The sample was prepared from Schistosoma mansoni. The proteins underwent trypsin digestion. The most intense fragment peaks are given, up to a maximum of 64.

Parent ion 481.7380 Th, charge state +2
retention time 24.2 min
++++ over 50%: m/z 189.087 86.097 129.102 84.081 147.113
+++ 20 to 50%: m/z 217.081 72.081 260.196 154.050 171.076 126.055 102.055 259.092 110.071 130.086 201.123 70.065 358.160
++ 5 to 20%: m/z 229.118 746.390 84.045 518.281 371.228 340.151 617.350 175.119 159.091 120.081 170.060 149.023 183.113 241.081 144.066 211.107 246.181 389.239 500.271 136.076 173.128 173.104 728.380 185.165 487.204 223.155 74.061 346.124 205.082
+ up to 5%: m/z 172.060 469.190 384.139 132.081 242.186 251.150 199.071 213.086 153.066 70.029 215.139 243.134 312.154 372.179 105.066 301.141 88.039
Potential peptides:
- SEEVEELK (secure, 99%)
Formula: C40H67N9O18; Calculated mass: 961.4604 Da; Mass error: +1.1 ppm; Matched intensity: 69%; Measured neutral mass: 961.461 Da
Ions assigned: 72.08 is Imm-V, 84.05 is Imm-E-H2O, 84.08 is Imm-K-NH3, 86.10 is Imm-L/I, 102.06 is Imm-E, 129.10 is y1-H2O, 130.09 is y1-NH3, 147.11 is y1, 189.09 is a2, 199.07 is b2-H2O, 201.12 is internal EV-CO, 211.11 is internal EV-H2O, 215.14 is internal EL-CO, 217.08 is b2, 229.12 is internal EV, 241.08 is internal EE-H2O, 242.19 is y2-H2O, 243.13 is internal EL, 259.09 is internal EE, 260.20 is y2, 340.15 is internal EEV-H2O, 346.12 is b3, 358.16 is internal EEV, 371.23 is y3-H2O, 389.24 is y3, 487.20 is internal EEVE, 500.27 is y4-H2O, 518.28 is y4, 617.35 is y5, 728.38 is y6-H2O, 746.39 is y6